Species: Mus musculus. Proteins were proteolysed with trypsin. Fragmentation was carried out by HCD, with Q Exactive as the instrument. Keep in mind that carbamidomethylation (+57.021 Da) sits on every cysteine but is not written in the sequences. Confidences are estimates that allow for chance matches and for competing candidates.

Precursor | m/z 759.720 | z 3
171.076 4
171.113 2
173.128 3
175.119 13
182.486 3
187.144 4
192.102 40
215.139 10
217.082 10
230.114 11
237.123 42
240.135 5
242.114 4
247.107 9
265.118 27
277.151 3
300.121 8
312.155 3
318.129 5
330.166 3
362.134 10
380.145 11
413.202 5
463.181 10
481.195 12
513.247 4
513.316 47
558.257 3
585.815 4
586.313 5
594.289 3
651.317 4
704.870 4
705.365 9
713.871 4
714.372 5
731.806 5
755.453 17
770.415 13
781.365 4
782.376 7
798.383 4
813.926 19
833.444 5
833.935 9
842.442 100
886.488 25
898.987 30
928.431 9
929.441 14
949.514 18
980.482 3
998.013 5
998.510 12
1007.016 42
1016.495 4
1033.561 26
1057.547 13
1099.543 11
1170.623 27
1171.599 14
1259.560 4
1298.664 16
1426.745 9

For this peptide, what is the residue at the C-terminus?
That is arginine (R).

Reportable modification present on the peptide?
Yes. Present: a diglycine remnant of ubiquitin on K14.

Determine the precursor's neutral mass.
2276.138 Da, obtained as 3 × (m/z − 1.00728).

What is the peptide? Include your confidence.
{"YTDTLGSIQQHFMK(+114.04)PLQR": "99%"}

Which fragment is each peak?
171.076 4 ?
171.113 2 internal-LG
173.128 3 ?
175.119 13 y1
182.486 3 ?
187.144 4 internal-TL-CO
192.102 40 ?
215.139 10 internal-TL
217.082 10 internal-TD
230.114 11 ?
237.123 42 a2
240.135 5 ?
242.114 4 ?
247.107 9 b2-H2O
265.118 27 b2
277.151 3 ?
300.121 8 internal-TDT-H2O
312.155 3 internal-DTL-H2O
318.129 5 internal-TDT
330.166 3 internal-DTL
362.134 10 b3-H2O
380.145 11 b3
413.202 5 ?
463.181 10 b4-H2O
481.195 12 b4
513.247 4 ?
513.316 47 y4
558.257 3 ?
585.815 4 y8^2+
586.313 5 y8^2+ 13C
594.289 3 ?
651.317 4 ?
704.870 4 ?
705.365 9 y10-NH3^2+
713.871 4 y10^2+
714.372 5 y10^2+ 13C
731.806 5 ?
755.453 17 y5
770.415 13 y11^2+
781.365 4 ?
782.376 7 ?
798.383 4 ?
813.926 19 y12^2+
833.444 5 y13-H2O^2+
833.935 9 y13-NH3^2+
842.442 100 y13^2+
886.488 25 y6
898.987 30 y14^2+
928.431 9 ?
929.441 14 ?
949.514 18 y15^2+
980.482 3 ?
998.013 5 y16-H2O^2+
998.510 12 y16-NH3^2+
1007.016 42 y16^2+
1016.495 4 ?
1033.561 26 y7
1057.547 13 y17^2+
1099.543 11 ?
1170.623 27 y8
1171.599 14 ?
1259.560 4 ?
1298.664 16 y9
1426.745 9 y10

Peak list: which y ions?
y1, y4, y5, y6, y7, y8, y9, y10, y11, y12, y13, y14, y15, y16 and y17.

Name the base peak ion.
Peak at m/z 842.442, assigned y13^2+: the last 13 residues (GSIQQHFMKPLQR), charge 2+.

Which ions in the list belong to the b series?
b2, b3 and b4.